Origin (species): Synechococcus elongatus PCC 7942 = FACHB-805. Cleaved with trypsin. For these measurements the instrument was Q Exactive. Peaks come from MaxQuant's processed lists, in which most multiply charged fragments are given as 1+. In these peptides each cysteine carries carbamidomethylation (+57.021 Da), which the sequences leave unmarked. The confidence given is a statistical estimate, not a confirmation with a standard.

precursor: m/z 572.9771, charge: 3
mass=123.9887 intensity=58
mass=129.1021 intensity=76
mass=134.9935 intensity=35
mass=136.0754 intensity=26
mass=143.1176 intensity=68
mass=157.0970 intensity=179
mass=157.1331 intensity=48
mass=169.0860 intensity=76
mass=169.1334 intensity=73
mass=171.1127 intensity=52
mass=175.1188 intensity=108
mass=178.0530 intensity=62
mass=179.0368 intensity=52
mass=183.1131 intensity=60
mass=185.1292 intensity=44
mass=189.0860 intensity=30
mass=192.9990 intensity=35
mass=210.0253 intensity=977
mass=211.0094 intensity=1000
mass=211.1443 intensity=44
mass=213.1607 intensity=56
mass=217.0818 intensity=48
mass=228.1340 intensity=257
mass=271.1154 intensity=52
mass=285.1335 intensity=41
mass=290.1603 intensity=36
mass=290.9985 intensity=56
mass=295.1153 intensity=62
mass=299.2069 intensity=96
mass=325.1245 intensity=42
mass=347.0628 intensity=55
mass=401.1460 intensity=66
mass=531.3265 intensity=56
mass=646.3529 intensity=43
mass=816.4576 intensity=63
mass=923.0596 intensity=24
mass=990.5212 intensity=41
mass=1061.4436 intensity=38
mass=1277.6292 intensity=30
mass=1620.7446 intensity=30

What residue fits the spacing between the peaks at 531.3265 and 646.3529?
Delta = 115.0264; match: aspartate (D) (residue mass 115.0269).

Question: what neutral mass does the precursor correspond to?
1715.909 Da = 3 × (m/z − 1.00728).

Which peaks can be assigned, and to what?
175.1188 is y1, 531.3265 is y4, 646.3529 is y5, 816.4576 is y7, 990.5212 is y9, 1277.6292 is y12, 157.0970 is b2, 228.1340 is b3, 129.1021 is a2

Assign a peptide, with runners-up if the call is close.
1. VGAVLASESSGLDDLKR | 0.99

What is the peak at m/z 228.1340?
The peak at m/z 228.1340 is the ion b3, which here means the first 3 residues (VGA), charge 1+.

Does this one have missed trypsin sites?
Yes: after K16 (1 in all).

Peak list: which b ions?
b2 and b3.